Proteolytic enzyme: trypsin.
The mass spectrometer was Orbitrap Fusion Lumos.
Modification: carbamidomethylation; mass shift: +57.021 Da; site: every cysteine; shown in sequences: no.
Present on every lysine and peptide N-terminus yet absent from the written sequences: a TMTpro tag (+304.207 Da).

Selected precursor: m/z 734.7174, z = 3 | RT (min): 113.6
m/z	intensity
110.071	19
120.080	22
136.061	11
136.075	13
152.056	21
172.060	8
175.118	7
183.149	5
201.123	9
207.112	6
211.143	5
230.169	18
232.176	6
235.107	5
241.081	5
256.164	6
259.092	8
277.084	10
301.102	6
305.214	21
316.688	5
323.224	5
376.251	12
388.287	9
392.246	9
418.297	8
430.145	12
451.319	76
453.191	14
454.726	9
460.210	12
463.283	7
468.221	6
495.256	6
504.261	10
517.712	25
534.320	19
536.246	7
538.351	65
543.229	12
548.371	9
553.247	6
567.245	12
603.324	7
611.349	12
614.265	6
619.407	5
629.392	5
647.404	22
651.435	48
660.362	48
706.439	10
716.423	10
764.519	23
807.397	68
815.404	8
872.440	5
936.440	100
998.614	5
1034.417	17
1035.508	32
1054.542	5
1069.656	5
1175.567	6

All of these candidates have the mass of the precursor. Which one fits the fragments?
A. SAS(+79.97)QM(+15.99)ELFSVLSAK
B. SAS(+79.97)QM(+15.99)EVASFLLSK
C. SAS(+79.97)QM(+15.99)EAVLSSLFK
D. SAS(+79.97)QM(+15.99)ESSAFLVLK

Chosen: B (SAS(+79.97)QM(+15.99)EVASFLLSK).

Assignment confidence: 0.99
Matched peaks: imm F 120.080, internal LS 201.123, internal SF-CO 207.112, internal SF 235.107, internal M(+15.99)E 277.084, cleaved tag 305.214, b1 392.246, y1 451.319, b2 463.283, y2 538.351, y3 651.435, b4-H3PO4 660.362, y4 764.519, b5-H3PO4 807.397, b6-H3PO4 936.440, y6 998.614, b6 1034.417, b7-H3PO4 1035.508, y7 1069.656